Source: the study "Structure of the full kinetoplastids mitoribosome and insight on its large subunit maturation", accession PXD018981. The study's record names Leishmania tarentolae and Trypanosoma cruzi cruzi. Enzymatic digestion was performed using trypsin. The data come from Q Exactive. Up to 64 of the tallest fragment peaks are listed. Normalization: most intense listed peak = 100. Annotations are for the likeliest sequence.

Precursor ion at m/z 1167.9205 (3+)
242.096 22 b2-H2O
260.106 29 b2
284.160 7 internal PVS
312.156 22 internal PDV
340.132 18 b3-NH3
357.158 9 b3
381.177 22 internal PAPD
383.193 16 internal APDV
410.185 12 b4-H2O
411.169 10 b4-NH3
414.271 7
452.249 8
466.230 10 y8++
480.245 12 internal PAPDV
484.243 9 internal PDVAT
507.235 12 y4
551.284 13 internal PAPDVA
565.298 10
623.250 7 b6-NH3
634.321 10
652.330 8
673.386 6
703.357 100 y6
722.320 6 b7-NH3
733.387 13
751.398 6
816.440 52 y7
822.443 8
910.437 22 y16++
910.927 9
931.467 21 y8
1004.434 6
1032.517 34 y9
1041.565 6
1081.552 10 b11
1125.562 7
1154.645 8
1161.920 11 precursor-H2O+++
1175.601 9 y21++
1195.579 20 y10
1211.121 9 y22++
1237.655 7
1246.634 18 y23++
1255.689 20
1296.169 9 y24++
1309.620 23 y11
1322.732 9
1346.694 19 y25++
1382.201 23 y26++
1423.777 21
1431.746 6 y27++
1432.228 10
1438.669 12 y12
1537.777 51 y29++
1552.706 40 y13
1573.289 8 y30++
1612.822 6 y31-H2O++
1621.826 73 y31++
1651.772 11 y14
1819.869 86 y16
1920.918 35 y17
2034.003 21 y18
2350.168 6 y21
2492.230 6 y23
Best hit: QMPAPDVATVAATSKLTPAVNENYTDIPVSNMR (99%)
Mods: none | Chemical formula: C150H245N41O51S2 | Calculated monoisotopic mass: 3500.7280 Da | Precursor mass error: +3.3 ppm | Cleavages seen: 23 of 32